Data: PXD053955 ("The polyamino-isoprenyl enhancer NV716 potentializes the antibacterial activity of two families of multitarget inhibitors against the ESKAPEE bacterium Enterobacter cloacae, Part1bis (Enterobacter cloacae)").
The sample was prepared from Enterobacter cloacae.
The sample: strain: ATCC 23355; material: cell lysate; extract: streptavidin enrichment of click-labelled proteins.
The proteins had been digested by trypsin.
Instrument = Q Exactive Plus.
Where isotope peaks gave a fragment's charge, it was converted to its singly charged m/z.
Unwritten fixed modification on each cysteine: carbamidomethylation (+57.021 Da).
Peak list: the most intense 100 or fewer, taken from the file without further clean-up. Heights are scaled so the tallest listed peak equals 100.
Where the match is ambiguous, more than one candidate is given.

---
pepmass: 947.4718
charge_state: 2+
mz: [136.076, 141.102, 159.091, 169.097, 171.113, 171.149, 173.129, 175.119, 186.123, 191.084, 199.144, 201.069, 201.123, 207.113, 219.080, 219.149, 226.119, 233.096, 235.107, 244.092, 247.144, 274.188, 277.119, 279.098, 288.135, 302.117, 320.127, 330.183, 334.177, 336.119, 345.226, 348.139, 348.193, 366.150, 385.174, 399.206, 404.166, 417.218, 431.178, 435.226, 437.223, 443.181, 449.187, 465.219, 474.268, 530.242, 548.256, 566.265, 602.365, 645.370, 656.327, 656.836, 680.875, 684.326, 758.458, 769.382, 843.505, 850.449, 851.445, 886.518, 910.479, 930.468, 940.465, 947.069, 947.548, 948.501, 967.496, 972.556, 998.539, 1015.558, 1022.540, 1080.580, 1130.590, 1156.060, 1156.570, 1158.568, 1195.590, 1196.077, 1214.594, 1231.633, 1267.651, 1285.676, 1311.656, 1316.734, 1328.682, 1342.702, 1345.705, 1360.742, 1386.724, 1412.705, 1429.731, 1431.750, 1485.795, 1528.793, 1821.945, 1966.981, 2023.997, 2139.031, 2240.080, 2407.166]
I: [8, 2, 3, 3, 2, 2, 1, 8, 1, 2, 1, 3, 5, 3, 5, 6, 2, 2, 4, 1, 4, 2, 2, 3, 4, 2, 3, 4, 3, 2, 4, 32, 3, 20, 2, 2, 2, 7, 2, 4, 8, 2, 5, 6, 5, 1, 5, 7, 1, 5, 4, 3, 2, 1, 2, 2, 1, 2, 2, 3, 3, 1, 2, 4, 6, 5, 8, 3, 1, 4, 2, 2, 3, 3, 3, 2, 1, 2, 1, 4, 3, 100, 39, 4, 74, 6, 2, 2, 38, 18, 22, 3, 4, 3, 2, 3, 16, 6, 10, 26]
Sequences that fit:
  MSFVTPTDEQLK(carb)EAVR: 90%
Calculated mass: 1892.9302 Da; Bonds covered: 14 of 15; Observed mass: 1892.929 Da
Fragment annotation: 171.113 AV internal, 173.129 VT-CO internal, 175.119 y(1), 191.084 a(2), 201.069 b(2)-H2O, 201.123 VT internal, 207.113 SF-CO internal, 219.080 b(2), 219.149 FV-CO internal, 235.107 SF internal, 247.144 FV internal, 274.188 y(2), 330.183 FVT-H2O internal, 334.177 SFV internal, 345.226 y(3), 348.139 b(3)-H2O, 348.193 FVT internal, 366.150 b(3), 435.226 SFVT internal, 437.223 a(4), 443.181 PTDE internal, 465.219 b(4), 474.268 y(4), 548.256 b(5)-H2O, 566.265 b(5), 645.370 y(5), 656.327 y(11)-NH3 2+, 656.836 y(11)-NH3 2+ iso1, 684.326 PTDEQL internal, 758.458 y(6), 886.518 y(7), 998.539 y(8)-NH3, 1015.558 y(8), 1130.590 y(9), 1214.594 y(10)-NH3, 1231.633 y(10), 1311.656 y(11)-NH3, 1328.682 y(11), 1412.705 y(12)-NH3, 1429.731 y(12), 1528.793 y(13)